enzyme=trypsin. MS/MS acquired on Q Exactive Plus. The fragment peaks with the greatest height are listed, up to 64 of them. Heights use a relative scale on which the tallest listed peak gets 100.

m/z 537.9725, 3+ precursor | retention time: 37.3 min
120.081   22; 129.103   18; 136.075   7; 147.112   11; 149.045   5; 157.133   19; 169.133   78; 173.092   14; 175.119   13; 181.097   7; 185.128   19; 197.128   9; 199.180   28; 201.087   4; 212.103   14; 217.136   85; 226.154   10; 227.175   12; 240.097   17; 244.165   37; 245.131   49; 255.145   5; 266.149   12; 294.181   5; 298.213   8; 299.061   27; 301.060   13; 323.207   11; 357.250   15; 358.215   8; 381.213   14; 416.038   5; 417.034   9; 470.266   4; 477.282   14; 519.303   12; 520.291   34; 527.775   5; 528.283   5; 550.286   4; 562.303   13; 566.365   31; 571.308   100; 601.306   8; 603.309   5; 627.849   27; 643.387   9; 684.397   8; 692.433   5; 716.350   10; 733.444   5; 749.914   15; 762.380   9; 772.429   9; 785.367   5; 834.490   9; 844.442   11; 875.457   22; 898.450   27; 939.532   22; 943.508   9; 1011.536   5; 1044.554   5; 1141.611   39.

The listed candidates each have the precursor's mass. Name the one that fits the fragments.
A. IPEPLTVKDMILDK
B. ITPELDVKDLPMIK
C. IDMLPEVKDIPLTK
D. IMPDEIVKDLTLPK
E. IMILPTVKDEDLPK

IMILPTVKDEDLPK, option E.

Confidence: secure
Labelled peaks: 147.112 = y1, 244.165 = y2, 357.250 = y3, 716.350 = y6, 844.442 = y7, 943.508 = y8, 1044.554 = y9, 1141.611 = y10, 571.308 = y10++, 627.849 = y11++, 684.397 = y12++, 749.914 = y13++, 245.131 = b2, 358.215 = b3, 129.103 = y1-H2O, 226.154 = y2-H2O, 562.303 = b10-NH3++, 217.136 = a2, 199.180 = internal IL-CO, 227.175 = internal IL